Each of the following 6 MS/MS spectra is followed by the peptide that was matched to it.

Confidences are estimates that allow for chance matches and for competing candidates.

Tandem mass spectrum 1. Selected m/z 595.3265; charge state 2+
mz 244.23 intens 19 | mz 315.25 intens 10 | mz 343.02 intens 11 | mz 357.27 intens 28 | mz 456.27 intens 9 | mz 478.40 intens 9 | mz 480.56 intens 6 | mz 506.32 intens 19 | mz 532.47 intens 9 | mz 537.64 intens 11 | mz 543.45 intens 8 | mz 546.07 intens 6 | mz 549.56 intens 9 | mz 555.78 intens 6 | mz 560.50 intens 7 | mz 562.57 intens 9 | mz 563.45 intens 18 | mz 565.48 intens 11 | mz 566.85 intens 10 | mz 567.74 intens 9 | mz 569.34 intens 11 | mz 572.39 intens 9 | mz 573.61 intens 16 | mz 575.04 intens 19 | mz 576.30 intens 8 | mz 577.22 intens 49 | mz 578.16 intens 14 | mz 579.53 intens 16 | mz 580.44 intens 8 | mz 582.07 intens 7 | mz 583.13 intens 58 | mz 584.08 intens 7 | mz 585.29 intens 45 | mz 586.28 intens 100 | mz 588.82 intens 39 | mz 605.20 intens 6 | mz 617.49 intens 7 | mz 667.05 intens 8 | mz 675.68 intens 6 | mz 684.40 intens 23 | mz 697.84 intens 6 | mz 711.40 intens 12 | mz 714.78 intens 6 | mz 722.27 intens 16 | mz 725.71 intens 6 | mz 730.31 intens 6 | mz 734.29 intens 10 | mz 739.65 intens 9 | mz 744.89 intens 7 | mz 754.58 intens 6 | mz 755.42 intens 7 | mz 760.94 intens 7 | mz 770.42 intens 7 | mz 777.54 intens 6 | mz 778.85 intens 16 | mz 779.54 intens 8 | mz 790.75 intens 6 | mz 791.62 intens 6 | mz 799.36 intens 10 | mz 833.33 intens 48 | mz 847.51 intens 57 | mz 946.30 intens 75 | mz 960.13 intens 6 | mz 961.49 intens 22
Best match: GGDIYVEVLPK
Estimated confidence: 0.99
Modified residues: none; Molecular formula: C55H88N12O17; Order taken from the database: G2-I4, P10-K11
Labelled peaks:
| m/z | ion |
|---|---|
| 586.28 | p-H2O++ |
| 847.51 | y7 |
| 833.33 | b8 |
| 585.29 | y5 |
| 357.27 | y3 |
| 684.40 | y6 |
| 244.23 | y2 |
| 506.32 | b5 |
| 343.02 | b4 or y6++ |
| 566.85 | y10++ |
| 734.29 | b7 |
| 456.27 | y4 |
| 605.20 | b6 |

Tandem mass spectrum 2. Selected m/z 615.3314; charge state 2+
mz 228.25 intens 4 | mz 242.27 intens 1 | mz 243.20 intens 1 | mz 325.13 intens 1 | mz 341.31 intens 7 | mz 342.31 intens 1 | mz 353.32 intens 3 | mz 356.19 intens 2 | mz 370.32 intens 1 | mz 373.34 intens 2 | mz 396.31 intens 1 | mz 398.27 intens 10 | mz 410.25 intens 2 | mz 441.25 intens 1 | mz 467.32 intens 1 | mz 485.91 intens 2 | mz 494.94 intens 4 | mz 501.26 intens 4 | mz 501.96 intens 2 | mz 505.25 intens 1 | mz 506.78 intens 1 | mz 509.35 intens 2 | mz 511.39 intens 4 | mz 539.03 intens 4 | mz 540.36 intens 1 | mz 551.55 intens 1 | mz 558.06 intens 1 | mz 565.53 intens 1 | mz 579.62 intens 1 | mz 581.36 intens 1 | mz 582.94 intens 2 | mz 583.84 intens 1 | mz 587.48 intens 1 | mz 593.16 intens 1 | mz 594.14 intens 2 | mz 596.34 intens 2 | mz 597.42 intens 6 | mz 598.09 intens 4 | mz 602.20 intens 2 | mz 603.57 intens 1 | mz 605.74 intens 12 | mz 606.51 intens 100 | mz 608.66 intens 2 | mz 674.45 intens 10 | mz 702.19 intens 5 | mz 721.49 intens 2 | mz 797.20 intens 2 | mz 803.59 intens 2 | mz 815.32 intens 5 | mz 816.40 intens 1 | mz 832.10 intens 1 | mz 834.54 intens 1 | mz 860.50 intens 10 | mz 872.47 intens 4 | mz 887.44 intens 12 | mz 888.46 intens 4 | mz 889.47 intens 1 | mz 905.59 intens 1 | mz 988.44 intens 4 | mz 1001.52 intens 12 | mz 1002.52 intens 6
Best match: QLQGEYLGPPK
Estimated confidence: 0.99
Modified residues: none; Molecular formula: C56H88N14O17; Order taken from the database: Q1-L2, G4-E5, P9-K11
Labelled peaks:
| m/z | ion |
|---|---|
| 606.51 | p-H2O++ |
| 674.45 | y6 |
| 398.27 | y4 |
| 860.50 | y8 |
| 341.31 | y3 |
| 511.39 | y5 |
| 872.47 | b8-NH3 |
| 494.94 | y9++ |
| 988.44 | y9 |
| 353.32 | b3-NH3 |
| 485.91 | y9-H2O++ |
| 410.25 | b4-NH3 |

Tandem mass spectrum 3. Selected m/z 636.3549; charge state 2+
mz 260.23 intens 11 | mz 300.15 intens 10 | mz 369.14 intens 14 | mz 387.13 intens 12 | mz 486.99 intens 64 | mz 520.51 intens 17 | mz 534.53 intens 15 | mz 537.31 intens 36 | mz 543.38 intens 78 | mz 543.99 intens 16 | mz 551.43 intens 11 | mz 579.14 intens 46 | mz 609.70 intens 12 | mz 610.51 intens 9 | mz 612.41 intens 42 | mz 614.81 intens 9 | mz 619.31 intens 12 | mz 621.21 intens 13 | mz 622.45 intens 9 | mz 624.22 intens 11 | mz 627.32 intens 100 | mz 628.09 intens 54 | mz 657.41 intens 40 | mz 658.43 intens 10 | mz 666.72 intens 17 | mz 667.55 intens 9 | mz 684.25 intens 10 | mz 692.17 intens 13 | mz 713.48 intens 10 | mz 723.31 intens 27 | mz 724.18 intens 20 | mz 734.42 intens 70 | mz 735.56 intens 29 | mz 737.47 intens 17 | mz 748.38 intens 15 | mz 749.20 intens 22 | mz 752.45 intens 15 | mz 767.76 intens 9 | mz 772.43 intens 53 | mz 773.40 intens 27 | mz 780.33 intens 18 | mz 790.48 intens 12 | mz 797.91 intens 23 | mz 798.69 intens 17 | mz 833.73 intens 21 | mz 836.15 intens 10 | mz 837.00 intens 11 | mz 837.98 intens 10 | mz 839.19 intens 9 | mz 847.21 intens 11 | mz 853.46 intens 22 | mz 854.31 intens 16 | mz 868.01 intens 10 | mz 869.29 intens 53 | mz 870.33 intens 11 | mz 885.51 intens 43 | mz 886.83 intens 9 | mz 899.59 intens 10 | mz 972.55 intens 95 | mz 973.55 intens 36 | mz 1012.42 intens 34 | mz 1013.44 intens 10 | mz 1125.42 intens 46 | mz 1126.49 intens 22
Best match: DALSLDHFLLK
Estimated confidence: 0.99
Modified residues: none; Molecular formula: C59H94N14O17; Order taken from the database: F8-L9, L10-K11
Labelled peaks:
| m/z | ion |
|---|---|
| 627.32 | p-H2O++ |
| 972.55 | y8 |
| 543.38 | y9++ |
| 486.99 | y8++ |
| 772.43 | y6 |
| 579.14 | y10++ |
| 885.51 | y7 |
| 657.41 | y5 |
| 973.55 | y8 iso1 |
| 1012.42 | b9 |
| 773.40 | y6 iso1 |
| 752.45 | b7 |
| 369.14 | b4-H2O |
| 387.13 | b4 |
| 260.23 | y2 |
| 1013.44 | b9 iso1 |
| 300.15 | b3 |
| 658.43 | y5 iso1 |

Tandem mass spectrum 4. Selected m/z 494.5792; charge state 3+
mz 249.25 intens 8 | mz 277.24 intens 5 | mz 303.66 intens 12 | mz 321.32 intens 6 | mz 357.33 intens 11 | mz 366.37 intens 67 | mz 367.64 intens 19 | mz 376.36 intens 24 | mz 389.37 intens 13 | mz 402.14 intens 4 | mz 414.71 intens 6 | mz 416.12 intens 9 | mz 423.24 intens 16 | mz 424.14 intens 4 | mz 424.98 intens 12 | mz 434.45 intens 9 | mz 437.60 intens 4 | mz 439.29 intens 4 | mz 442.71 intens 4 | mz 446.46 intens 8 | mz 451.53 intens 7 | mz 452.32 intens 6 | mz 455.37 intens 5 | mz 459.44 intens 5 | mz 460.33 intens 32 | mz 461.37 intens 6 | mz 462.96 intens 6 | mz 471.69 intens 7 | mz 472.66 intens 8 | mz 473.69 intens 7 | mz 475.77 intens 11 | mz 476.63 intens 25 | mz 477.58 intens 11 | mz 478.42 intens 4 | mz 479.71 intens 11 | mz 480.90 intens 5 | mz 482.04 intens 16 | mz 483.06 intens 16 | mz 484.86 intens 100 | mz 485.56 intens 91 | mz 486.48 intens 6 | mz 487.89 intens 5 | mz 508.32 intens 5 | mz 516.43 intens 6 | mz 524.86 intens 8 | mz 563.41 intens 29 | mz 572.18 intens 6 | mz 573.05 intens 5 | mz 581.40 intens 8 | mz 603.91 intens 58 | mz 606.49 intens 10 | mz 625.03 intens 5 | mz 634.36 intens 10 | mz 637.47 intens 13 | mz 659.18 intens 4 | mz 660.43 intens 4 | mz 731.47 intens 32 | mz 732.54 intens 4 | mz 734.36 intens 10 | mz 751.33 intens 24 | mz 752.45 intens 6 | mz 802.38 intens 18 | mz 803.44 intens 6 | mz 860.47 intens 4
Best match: GHLEAENPAELSSK
Estimated confidence: 0.99
Modified residues: none; Molecular formula: C62H100N18O24; Order taken from the database: H2-A5, S13-K14
Labelled peaks:
| m/z | ion |
|---|---|
| 366.37 | y7++ |
| 460.33 | b9++ |
| 731.47 | y7 |
| 563.41 | y5 |
| 376.36 | b7++ |
| 751.33 | b7 |
| 423.24 | y8++ |
| 637.47 | b6 |
| 424.98 | b8++ |
| 357.33 | y7-H2O++ |
| 475.77 | y13+++ |
| 634.36 | y6 |
| 734.36 | b7-NH3 |
| 434.45 | y4 |
| 524.86 | b10++ |
| 581.40 | b11++ |
| 752.45 | b7 iso1 |
| 321.32 | y3 |
| 508.32 | b5 |
| 487.89 | y9++ |
| 625.03 | b12++ |
| 732.54 | y7 iso1 |

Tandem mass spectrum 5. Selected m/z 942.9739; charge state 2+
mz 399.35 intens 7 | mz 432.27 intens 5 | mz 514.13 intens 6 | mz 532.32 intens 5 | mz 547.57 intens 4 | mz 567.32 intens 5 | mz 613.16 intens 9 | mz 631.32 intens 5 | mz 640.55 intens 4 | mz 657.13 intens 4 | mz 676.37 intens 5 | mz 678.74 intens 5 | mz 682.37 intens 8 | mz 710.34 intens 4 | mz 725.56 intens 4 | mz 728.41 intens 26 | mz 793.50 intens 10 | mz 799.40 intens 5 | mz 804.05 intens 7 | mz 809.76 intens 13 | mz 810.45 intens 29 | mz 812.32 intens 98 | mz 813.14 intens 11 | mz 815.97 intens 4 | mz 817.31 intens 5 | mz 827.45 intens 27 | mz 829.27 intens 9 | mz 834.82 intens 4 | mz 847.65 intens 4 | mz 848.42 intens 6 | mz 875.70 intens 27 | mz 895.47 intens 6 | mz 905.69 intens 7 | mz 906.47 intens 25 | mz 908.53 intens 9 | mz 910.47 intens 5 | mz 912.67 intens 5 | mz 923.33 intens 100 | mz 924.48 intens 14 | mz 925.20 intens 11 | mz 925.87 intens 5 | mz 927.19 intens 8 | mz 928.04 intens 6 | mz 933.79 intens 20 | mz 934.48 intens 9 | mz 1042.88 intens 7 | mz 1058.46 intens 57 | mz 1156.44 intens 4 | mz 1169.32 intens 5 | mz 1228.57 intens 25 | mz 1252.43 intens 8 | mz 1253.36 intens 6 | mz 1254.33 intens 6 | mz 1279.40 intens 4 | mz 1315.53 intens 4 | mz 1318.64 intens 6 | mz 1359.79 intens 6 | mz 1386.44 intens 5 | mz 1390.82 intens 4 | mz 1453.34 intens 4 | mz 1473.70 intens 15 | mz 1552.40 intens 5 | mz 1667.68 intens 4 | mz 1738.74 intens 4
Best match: NIAINMGLLPGDEDVDAK
Estimated confidence: 0.99
Modified residues: none; Molecular formula: C80H133N21O29S; Order taken from the database: N1-I2, A3-I4, G7-L8, L9-P10, G11-D12, E13-D14, V15-D16
Labelled peaks:
| m/z | ion |
|---|---|
| 923.33 | b9-NH3 |
| 1058.46 | y10 |
| 810.45 | b8-NH3 |
| 827.45 | b8 |
| 728.41 | y14-H2O++ |
| 1228.57 | y12 |
| 933.79 | p-H2O++ |
| 1473.70 | y14 |
| 924.48 | b9-NH3 iso1 |
| 829.27 | y16++ |
| 1359.79 | y13 |
| 848.42 | y8 |
| 676.37 | y6 |
| 799.40 | a8 |
| 432.27 | y4 |
| 657.13 | b6 |
| 1738.74 | b17 |
| 1667.68 | b16 |

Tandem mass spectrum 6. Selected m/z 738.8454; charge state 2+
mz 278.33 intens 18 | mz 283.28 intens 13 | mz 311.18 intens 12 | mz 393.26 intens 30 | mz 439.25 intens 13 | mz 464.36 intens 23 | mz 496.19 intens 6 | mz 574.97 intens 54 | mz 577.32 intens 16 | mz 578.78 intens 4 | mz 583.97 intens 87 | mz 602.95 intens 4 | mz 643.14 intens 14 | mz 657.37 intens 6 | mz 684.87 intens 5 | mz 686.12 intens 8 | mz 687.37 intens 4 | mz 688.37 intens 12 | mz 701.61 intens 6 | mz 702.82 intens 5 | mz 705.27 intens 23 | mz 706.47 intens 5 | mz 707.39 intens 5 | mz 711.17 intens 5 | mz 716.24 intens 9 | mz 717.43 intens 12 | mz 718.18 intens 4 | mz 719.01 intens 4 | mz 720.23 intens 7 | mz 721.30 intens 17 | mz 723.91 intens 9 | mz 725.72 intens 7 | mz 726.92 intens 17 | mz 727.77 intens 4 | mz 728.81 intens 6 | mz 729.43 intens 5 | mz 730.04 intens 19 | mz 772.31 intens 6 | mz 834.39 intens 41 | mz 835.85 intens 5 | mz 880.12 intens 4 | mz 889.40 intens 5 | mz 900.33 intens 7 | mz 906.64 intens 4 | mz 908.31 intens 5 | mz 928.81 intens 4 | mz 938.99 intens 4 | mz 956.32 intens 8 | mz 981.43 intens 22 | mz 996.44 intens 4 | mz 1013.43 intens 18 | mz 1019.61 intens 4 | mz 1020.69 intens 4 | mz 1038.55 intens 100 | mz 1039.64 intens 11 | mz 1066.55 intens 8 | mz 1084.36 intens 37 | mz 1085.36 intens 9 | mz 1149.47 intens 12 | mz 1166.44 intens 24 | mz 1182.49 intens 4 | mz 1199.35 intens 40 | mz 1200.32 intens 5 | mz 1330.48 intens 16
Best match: YFQGFEQLADMK
Estimated confidence: 0.99
Modified residues: none; Molecular formula: C68H97N15O20S; Order taken from the database: none
Labelled peaks:
| m/z | ion |
|---|---|
| 1038.55 | y9 |
| 583.97 | y10++ |
| 574.97 | y10-H2O++ |
| 834.39 | y7 |
| 1199.35 | b10 |
| 1084.36 | b9 |
| 393.26 | y3 |
| 1166.44 | y10 |
| 705.27 | y6 |
| 464.36 | y4 |
| 981.43 | y8 |
| 730.04 | p-H2O++ |
| 1013.43 | b8 |
| 278.33 | y2 |
| 577.32 | y5 |
| 1330.48 | b11 |
| 643.14 | b5 |
| 283.28 | a2 |
| 439.25 | b3 |
| 1149.47 | y10-NH3 |
| 688.37 | y6-NH3 |
| 311.18 | b2 |
| 1039.64 | y9 iso1 |
| 1085.36 | b9 iso1 |
| 1066.55 | b9-H2O |
| 900.33 | b7 |
| 657.37 | y11++ |
| 496.19 | b4 |
| 772.31 | b6 |
| 706.47 | y6 iso1 |
| 1200.32 | b10 iso1 |
| 996.44 | b8-NH3 |
| 1182.49 | b10-NH3 |
| 687.37 | y6-H2O |

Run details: Organisms in this study: Bathymodiolus thermophilus and Bathymodiolus azoricus. Digest: trypsin. Fragment tolerance: 0.5 m/z.